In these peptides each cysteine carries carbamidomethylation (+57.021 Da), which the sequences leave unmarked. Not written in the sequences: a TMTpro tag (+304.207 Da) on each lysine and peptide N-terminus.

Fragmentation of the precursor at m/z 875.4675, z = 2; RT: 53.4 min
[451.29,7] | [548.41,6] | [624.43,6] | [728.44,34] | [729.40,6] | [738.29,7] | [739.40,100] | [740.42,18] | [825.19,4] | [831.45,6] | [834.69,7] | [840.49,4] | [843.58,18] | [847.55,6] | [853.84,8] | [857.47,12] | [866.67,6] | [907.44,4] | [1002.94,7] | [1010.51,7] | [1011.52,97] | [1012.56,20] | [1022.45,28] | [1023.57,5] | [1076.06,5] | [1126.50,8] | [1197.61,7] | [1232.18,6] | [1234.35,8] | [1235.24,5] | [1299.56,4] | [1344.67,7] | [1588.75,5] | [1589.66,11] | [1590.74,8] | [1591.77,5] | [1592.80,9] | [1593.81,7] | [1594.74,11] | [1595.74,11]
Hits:
- TFADPADYNK (99%)
Modified residues: only the fixed ones | Chemical formula: C67[13C]14H122N14[15N]4O24 | Calculated mass: 1748.9230 Da | Intensity explained: 70% | Backbone bonds with an ion: 7 of 9 | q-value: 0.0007 | Organism: Homo sapiens | Order taken from the database: P5-A6, Y8-N9
Peak assignments: 451.29 y1; 548.41 y2-17; 624.43 b3; 728.44 y3; 729.40 y3 M+1; 739.40 b4; 740.42 b4 M+1; 843.58 y4; 866.67 parent-18^2; 907.44 b6; 1011.52 y6; 1012.56 y6 M+1; 1022.45 b7; 1023.57 b7 M+1; 1126.50 y7; 1197.61 y8; 1299.56 b9; 1344.67 y9

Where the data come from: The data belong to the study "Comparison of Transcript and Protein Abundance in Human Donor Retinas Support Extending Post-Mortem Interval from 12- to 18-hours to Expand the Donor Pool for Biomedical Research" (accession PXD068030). Species of origin: Homo sapiens. Recorded for this sample: material: retina (macular punch inferior to fovea); mixed in multiplex: post-mortem interval 12 h and 18 h, 7 donors; fraction: high pH fraction 25% acetonitrile. The protein sample was treated with trypsin for digestion. Acquisition details: instrument Orbitrap Eclipse, fragmentation CID. Fragment masses are of low resolution, good to about 0.5 m/z.